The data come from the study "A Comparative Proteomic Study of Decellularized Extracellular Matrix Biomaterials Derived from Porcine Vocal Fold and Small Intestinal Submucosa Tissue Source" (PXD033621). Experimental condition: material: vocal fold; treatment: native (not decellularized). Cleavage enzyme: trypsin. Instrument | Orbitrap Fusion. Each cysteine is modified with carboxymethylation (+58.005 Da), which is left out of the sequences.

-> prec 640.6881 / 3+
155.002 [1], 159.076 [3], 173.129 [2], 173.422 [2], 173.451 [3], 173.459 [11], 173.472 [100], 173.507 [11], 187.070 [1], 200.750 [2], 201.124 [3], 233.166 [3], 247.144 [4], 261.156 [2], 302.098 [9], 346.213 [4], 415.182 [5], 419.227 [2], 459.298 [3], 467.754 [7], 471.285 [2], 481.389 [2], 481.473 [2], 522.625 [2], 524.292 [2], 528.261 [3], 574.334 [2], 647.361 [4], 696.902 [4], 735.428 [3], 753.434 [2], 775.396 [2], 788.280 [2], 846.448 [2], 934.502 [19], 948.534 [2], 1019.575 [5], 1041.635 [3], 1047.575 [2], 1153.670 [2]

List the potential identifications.
DADLLVFVIPHQFIHR
Estimated confidence: 99%

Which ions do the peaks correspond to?
y6^2+ = 419.227, y7 = 934.502, y7^2+ = 467.754, y8 = 1047.575, y8^2+ = 524.292, y10^2+ = 647.361, y11^2+ = 696.902, y12^2+ = 753.434, b2 = 187.070, b3 = 302.098, b4 = 415.182, b5 = 528.261, a2 = 159.076, internal VFV = 346.213, internal LVFV = 459.298

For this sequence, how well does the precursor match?
Against the calculated m/z of 640.6879, the error is +0.4 ppm.

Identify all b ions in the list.
b2, b3, b4 and b5.

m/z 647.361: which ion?
m/z 647.361 is assigned as y10^2+, that is, the last 10 residues (FVIPHQFIHR), charge 2+.

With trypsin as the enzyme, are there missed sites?
Zero missed sites.